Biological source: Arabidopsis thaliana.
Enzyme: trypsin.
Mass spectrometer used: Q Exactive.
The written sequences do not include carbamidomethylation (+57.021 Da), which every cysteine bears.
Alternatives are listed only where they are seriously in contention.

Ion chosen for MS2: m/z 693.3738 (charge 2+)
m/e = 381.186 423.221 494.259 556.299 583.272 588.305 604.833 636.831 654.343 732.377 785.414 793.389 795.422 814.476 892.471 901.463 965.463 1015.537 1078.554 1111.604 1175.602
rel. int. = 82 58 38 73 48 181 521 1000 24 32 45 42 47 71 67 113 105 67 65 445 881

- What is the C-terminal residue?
  Lysine, symbol K.

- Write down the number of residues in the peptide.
  12 amino acid residues.

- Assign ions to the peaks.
  y3 (381.186) | y4 (494.259) | y8 (965.463) | y9 (1078.554) | y10 (1175.602) | y10(2+) (588.305) | y11(2+) (636.831) | b8 (892.471) | y8-CH4SO (901.463) | y10-CH4SO (1111.604) | y11-CH4SO(2+) (604.833) | PIDEQ internal (583.272)

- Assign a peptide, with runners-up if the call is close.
  LPPIDEQVISM(+15.99)K
Confidence: 0.99

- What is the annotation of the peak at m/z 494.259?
  The identity of the m/z 494.259 peak is y4: the last 4 residues (ISMK), charge 1+.

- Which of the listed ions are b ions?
  b8.

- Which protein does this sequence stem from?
  L-galactono-1,4-lactone dehydrogenase, mitochondrial (GLDH, Q9SU56), residues 235 to 246.

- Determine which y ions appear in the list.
  y3, y4, y8, y9, y10 and y11.